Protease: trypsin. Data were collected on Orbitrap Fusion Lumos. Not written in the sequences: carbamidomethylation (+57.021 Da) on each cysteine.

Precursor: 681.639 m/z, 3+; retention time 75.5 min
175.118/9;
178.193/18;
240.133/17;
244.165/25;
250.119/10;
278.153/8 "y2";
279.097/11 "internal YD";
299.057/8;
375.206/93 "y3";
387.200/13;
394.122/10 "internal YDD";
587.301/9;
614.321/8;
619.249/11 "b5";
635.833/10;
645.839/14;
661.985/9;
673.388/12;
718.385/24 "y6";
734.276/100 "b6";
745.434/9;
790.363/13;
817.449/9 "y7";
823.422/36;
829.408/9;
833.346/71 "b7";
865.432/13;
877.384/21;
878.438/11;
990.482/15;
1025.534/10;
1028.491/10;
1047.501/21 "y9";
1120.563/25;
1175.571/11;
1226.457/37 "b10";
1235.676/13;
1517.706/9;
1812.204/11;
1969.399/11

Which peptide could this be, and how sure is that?
1) RMDSEDVYDDVETIPMK (prob. 99%)

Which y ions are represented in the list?
y2, y3, y6, y7 and y9.

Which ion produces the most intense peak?
The peak at m/z 734.276 is b6: the first 6 residues (RMDSED), charge 1+.